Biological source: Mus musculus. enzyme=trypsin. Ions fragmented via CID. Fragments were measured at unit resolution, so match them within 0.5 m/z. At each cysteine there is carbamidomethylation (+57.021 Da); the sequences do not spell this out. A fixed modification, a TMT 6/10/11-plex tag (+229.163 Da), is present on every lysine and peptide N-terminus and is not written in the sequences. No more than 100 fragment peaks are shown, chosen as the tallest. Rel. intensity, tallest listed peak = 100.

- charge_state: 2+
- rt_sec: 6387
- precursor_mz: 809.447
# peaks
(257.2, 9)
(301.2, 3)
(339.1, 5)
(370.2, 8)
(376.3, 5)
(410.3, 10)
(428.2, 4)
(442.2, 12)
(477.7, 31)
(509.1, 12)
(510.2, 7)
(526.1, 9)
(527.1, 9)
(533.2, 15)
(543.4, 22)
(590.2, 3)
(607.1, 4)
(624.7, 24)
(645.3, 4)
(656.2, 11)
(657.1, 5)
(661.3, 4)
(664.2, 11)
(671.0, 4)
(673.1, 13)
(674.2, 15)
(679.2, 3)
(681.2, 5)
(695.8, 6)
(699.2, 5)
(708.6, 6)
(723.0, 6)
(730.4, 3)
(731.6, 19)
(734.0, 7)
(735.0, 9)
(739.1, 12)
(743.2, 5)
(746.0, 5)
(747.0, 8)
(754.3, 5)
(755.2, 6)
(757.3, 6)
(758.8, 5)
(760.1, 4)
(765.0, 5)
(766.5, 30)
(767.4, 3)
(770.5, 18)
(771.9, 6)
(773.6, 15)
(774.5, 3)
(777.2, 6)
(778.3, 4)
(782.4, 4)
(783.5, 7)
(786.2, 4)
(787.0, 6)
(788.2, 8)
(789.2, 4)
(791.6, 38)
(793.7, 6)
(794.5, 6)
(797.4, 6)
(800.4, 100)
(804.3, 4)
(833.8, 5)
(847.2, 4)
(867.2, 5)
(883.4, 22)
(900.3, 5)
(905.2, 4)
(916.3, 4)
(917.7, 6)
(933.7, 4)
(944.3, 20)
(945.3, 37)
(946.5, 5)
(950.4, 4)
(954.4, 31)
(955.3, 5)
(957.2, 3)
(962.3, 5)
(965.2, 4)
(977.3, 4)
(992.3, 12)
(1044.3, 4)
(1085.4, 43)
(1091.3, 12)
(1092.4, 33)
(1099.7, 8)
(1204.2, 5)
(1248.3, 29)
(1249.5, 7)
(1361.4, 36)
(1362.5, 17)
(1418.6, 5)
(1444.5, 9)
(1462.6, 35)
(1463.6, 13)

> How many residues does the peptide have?
The peptide is 12 residues long.

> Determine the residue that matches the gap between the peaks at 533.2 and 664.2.
The interval measures 131.0 and matches methionine (M), residue mass 131.0.

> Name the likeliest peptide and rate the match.
ALLENIAMYLTH (very high, 99%)

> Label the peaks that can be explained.
- 257.2: y2
- 301.2: b1
- 509.1: b3-H2O
- 527.1: b3
- 533.2: y4
- 656.2: b4
- 657.1: b4 13C
- 664.2: y5
- 735.0: y6
- 770.5: b5
- 800.4: precursor-H2O^2+
- 883.4: b6
- 944.3: y8-H2O
- 945.3: y8-NH3
- 946.5: y8-NH3 13C
- 954.4: b7
- 955.3: b7 13C
- 962.3: y8
- 1085.4: b8
- 1091.3: y9
- 1248.3: b9
- 1249.5: b9 13C
- 1361.4: b10
- 1362.5: b10 13C
- 1444.5: b11-H2O
- 1462.6: b11
- 1463.6: b11 13C